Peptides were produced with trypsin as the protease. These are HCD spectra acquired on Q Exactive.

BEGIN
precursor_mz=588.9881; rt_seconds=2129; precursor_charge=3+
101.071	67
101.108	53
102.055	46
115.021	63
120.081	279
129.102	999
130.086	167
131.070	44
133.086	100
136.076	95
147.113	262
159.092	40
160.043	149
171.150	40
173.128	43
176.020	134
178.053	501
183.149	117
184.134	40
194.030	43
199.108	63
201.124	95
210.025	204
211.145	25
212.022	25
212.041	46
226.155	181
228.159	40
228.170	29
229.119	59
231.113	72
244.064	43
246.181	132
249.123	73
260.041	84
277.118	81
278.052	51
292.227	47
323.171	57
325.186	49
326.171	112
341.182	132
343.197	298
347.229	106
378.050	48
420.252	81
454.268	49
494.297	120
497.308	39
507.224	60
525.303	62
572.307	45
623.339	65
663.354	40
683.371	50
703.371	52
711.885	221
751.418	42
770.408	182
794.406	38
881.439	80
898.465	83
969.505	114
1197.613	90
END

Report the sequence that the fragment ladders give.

The precursor appears at m/z 588.9881 with charge 3+; its neutral mass is 1763.942 Da.

y-ion ladder, read starting at the C-terminus, from H2O plus a proton (19.018):
y1 147.113: +128.095 = K
y2 246.181: +99.068 = V
y3 347.229: +101.048 = T
y4 494.297: +147.068 = F
y5 623.339: +129.042 = E
y6 770.408: +147.069 = F
y7 898.465: +128.057 = Q
y8 969.505: +71.040 = A
y10 1197.613: +228.108 = possibly D + L/I, or E + V, or M + P (order not shown)
Step from the final y ion to the whole peptide (MH+): 567.34 = an unassigned stretch

The b ladder begins at 1.007 (a proton) and is read from the N-terminus:
b2 228.170: +227.163 = possibly K + V (order not shown)
b3 343.197: +115.027 = D
b? 683.371: +340.174 = an unassigned stretch

b 343.197 plus y 1197.613 differs from the neutral mass plus two protons by 225.15 = possibly K + P (order not shown)
b 683.371 plus y 1197.613 differs from the neutral mass plus two protons by 115.03 = D
b 683.371 plus y 969.505 differs from the neutral mass plus two protons by 113.08 = L/I

The steps fix (227.163 Da)D(225.15 Da)DLAQFEFTVK, where a mass stands for residues that they leave open. Read L as L or I.

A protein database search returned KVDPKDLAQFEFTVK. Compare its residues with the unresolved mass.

The gap of 227.163 is KV, calculated 227.163.
The gap of 225.15 is PK, calculated 225.148.
The whole peptide comes to 1763.946 Da, against 1763.942 measured.

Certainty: very high, 99%
Marked peaks:
101.071: Q immonium
101.108: a1
102.055: E immonium
120.081: F immonium
129.102: y1-H2O
130.086: y1-NH3
147.113: y1
211.145: b2-NH3
228.170: b2
246.181: y2
325.186: b3-H2O
326.171: b3-NH3
341.182: DPK internal
343.197: b3
347.229: y3
454.268: PKDL internal
494.297: y4
525.303: PKDLA internal
623.339: y5
663.354: y11²⁺
683.371: b6
703.371: y12-NH3²⁺
711.885: y12²⁺
770.408: y6
881.439: y7-NH3
898.465: y7
969.505: y8
1197.613: y10